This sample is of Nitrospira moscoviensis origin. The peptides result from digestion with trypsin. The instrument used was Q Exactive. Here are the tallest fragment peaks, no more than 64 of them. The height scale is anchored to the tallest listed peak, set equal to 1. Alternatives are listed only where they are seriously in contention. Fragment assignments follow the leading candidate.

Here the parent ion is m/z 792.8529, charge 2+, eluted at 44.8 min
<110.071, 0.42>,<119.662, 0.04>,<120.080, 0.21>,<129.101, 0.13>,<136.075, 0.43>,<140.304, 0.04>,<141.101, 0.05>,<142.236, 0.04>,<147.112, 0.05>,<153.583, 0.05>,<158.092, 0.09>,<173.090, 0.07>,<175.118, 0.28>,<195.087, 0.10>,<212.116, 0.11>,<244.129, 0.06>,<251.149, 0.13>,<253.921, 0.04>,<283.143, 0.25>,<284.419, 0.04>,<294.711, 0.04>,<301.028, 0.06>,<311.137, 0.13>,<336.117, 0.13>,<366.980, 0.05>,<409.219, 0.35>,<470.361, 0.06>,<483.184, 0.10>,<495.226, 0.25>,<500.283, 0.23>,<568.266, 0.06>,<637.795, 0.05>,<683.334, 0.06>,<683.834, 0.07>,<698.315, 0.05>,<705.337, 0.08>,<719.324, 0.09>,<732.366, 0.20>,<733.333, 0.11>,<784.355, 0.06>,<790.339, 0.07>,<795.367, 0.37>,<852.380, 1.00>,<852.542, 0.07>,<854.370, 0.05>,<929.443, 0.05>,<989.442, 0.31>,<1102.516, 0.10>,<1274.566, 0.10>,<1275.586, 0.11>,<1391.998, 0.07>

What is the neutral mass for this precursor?
1583.691 Da, which is the difference m/z − 1.00728 multiplied by 2.

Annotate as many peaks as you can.
175.118 = y1+ +R; 409.219 = y3+ +AY; 698.315 = y6+ +SSD; 795.367 = y7+ +P; 852.380 = y8+ +G; 989.442 = y9+ +H; 495.226 = y9++; 1102.516 = y10+ +L; 1274.566 = y12+ +GD; 637.795 = y12++; 719.324 = y13++ +Y; 311.137 = b2+ +FY; 483.184 = b4+ +GD; 733.333 = b6+ +LH; 790.339 = b7+ +G; 158.092 = y1-NH3+; 283.143 = a2+; 705.337 = a6+; 784.355 = prec-NH3++; 195.087 = int(HG); 251.149 = int(LH); 336.117 = int(YGD); 110.071 = imm(H); 120.080 = imm(F); 136.075 = imm(Y)

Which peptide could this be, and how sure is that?
FYGDLHGPSSDAYR (0.99)

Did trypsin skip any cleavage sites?
Missed cleavages: none.

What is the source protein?
Glutathionylspermidine synthase pre-ATP-grasp-like domain-containing protein (NITMOv2_4077, A0A0K2GHR0), residues 159 to 172.